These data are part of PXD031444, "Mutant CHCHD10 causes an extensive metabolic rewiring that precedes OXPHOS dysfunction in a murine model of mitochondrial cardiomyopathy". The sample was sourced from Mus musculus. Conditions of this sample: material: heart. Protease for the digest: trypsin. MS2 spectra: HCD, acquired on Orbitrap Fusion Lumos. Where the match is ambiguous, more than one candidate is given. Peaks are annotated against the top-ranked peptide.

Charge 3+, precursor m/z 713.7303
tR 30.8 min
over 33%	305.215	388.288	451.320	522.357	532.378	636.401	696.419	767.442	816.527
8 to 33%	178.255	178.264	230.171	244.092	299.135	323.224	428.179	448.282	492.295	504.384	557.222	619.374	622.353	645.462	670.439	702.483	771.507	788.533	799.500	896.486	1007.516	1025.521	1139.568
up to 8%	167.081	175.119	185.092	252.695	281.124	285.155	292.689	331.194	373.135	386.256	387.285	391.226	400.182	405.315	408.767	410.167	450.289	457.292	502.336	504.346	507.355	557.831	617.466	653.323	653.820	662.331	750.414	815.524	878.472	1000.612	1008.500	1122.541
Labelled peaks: 451.320 (y(1) +K[TMTpro]); 522.357 (y(2) +A); 636.401 (y(3) +N); 767.442 (y(4) +M); 896.486 (y(5) +E); 1025.521 (y(6) +E); 1139.568 (y(7) +N); 662.331 (y(9)++ +PS); 532.378 (b(2) +[TMTpro]-KV); 645.462 (b(3) +L); 702.483 (b(4) +G); 816.527 (b(5) +N); 408.767 (b(5)++); 457.292 (b(6)++ +P); 1000.612 (b(7) +S); 557.831 (b(8)++ +N); 622.353 (b(9)++ +E); 504.346 (y(2)-H2O); 619.374 (y(3)-NH3); 750.414 (y(4)-NH3); 878.472 (y(5)-H2O); 1007.516 (y(6)-H2O); 1008.500 (y(6)-NH3); 1122.541 (y(7)-NH3); 653.323 (y(9)-H2O++); 653.820 (y(9)-NH3++); 799.500 (b(5)-NH3); 492.295 (b(7)-NH3++); 405.315 (a(1)); 504.384 (a(2)); 617.466 (a(3)); 788.533 (a(5)); 167.081 (int PS-H2O); 185.092 (int PS); 244.092 (int NE); 281.124 (int NPS-H2O); 285.155 (int LGN); 299.135 (int NPS); 373.135 (int NEE); 428.179 (int PSNE); 557.222 (int PSNEE); 305.215 (cleaved tag)
Peptide call: [TMTpro]-KVLGNPSNEEMNAK[TMTpro]
Confidence in the match: toss-up, 55%
Alternative assignments: K[TMTpro]VLGNPSNEEMNAK[TMTpro], toss-up, 45%
The doubt is over which residue is modified.
Protein match: Myosin light chain 1/3, skeletal muscle isoform (Myl1, P05977)
Taxon: Mus musculus